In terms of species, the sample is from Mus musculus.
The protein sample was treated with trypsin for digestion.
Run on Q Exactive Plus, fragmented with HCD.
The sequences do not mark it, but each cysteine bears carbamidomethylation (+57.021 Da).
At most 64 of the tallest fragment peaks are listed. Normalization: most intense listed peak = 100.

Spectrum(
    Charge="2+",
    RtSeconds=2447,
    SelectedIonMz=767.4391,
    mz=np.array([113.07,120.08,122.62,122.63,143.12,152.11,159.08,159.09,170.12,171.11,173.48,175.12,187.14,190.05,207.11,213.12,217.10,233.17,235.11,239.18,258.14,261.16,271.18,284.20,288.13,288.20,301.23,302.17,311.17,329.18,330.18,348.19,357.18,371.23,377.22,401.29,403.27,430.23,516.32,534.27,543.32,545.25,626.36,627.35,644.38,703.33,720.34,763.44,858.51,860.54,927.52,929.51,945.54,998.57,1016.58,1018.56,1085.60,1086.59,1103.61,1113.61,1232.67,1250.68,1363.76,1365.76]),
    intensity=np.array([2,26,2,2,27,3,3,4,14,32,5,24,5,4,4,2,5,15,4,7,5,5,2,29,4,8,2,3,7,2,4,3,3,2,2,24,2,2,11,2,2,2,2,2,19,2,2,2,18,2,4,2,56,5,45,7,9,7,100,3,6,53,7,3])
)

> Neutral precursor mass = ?
1532.864 Da, obtained as 2 × (m/z − 1.00728).

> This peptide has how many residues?
Residue count: 13.

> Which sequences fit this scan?
GLLFSASK(hib)QDLLR (0.90)

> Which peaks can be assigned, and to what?
120.08 = immonium F, 143.12 = a2, 159.08 = int(SA), 171.11 = b2, 175.12 = y1, 207.11 = int(FS-CO), 217.10 = int(FS-H2O), 233.17 = int(LF-CO), 235.11 = int(FS), 261.16 = int(LF), 271.18 = y2-NH3, 284.20 = b3, 288.20 = y2, 302.17 = int(SK(hib)), 330.18 = int(LFS-H2O), 348.19 = int(LFS), 357.18 = int(QDL), 401.29 = y3, 430.23 = int(SK(hib)Q), 516.32 = y4, 545.25 = int(SK(hib)QD), 626.36 = y5-H2O, 627.35 = y5-NH3, 644.38 = y5, 858.51 = y6, 927.52 = y7-H2O, 945.54 = y7, 998.57 = y8-H2O, 1016.58 = y8, 1018.56 = b9, 1085.60 = y9-H2O, 1086.59 = y9-NH3, 1103.61 = y9, 1232.67 = y10-H2O, 1250.68 = y10, 1363.76 = y11

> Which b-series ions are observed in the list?
b2, b3 and b9.